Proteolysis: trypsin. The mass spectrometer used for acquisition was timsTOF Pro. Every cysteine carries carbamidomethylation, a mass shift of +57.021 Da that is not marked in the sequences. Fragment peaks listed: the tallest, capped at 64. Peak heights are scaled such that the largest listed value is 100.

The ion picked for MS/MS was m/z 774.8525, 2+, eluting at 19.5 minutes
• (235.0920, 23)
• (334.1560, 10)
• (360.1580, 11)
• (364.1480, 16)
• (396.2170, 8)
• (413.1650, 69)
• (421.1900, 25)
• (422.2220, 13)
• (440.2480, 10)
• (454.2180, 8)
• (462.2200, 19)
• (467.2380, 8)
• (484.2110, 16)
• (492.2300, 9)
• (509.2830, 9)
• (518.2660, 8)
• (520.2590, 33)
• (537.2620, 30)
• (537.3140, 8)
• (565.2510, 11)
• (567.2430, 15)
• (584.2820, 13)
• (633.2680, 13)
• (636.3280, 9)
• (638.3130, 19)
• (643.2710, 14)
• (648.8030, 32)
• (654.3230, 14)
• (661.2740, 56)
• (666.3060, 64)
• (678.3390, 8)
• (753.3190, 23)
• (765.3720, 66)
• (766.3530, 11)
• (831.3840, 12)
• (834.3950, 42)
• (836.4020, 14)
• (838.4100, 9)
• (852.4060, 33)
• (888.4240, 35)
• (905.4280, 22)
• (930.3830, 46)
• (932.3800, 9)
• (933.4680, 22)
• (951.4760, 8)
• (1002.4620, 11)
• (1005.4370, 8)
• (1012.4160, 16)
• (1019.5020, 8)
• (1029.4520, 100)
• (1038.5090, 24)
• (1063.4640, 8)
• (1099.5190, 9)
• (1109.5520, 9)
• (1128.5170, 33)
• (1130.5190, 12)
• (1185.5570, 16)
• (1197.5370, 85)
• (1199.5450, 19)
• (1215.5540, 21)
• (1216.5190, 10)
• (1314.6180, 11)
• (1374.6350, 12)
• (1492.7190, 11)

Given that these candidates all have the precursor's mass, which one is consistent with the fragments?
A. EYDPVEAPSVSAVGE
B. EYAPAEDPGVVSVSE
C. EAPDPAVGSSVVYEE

B, EYAPAEDPGVVSVSE.

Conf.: 99%
Ions assigned: 235.0920 (y_2); 334.1560 (y_3); 364.1480 (b_3); 413.1650 (int PAED); 421.1900 (y_4); 440.2480 (int PGVVS); 520.2590 (y_5); 643.2710 (b_6-H2O); 661.2740 (b_6); 766.3530 (precursor-NH3(2+)); 888.4240 (y_9); 930.3830 (b_9); 1029.4520 (b_10); 1128.5170 (b_11); 1185.5570 (y_12); 1197.5370 (b_12-H2O); 1215.5540 (b_12); 1314.6180 (b_13)